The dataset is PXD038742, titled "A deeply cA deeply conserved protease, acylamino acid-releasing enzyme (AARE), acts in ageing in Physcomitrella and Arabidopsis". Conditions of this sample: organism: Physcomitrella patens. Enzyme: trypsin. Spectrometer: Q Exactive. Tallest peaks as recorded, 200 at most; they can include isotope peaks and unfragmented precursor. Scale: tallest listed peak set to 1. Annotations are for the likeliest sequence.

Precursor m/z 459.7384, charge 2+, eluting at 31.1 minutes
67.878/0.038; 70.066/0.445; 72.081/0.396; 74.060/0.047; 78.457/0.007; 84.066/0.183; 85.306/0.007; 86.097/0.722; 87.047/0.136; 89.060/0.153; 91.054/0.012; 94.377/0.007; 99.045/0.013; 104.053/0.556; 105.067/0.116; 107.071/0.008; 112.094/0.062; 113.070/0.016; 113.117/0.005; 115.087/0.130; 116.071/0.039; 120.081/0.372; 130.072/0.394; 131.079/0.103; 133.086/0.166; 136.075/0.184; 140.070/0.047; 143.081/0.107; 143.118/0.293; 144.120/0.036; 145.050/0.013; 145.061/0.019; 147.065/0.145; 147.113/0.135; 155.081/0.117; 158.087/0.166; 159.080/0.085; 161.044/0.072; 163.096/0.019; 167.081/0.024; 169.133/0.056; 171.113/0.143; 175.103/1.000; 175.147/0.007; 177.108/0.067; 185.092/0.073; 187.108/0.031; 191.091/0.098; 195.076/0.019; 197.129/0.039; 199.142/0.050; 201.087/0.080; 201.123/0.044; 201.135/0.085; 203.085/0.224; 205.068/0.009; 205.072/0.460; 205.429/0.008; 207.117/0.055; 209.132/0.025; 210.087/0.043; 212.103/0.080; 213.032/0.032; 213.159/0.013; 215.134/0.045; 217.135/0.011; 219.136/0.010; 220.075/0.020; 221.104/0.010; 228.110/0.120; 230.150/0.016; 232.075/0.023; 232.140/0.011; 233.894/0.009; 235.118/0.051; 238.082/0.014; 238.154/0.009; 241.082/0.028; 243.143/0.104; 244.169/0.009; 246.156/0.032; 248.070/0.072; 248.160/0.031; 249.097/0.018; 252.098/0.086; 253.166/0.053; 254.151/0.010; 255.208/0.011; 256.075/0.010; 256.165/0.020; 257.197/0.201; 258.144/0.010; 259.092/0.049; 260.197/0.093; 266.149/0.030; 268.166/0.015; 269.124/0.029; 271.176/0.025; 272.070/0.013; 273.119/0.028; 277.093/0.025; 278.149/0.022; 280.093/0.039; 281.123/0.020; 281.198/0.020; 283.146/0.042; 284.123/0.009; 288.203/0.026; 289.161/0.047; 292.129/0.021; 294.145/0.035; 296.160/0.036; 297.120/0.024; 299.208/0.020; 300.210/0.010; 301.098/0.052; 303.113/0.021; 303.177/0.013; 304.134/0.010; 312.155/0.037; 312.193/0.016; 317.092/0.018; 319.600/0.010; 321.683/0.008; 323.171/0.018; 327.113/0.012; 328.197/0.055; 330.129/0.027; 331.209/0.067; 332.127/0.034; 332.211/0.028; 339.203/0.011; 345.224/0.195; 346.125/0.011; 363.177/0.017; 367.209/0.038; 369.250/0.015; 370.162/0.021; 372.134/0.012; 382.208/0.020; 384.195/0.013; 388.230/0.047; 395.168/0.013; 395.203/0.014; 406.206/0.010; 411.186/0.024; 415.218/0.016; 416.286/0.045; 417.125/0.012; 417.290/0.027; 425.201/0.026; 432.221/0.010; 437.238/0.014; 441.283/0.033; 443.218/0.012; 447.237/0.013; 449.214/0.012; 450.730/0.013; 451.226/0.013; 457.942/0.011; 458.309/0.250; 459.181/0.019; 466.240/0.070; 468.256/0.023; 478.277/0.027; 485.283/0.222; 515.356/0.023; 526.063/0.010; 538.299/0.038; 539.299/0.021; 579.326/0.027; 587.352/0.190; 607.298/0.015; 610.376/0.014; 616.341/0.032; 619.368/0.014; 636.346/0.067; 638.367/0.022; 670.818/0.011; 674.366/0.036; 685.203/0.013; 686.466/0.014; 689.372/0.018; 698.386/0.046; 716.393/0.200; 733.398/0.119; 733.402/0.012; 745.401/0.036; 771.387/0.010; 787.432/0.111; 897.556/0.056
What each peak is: 288.203 y2; 345.224 y3; 587.352 y5; 716.393 y6; 787.432 y7; 203.085 b2; 332.127 b3; 271.176 y2-17; 328.197 y3-17; 441.283 y4-17; 698.386 y6-18; 304.134 a3; 450.730 precursor-18^2+; 451.226 precursor-17^2+; 330.129 internal-AEE; 86.097 immonium L/I; 104.053 immonium M
Top hit: MAEELGLR - 0.99
Modifications: none
Share of listed intensity explained: 19%
Cleavages seen: 5 of 7
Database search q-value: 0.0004
Protein: Uncharacterized protein (LOC112282460, A9TM36)
Residues whose order the peaks leave open: E4-L5, L7-R8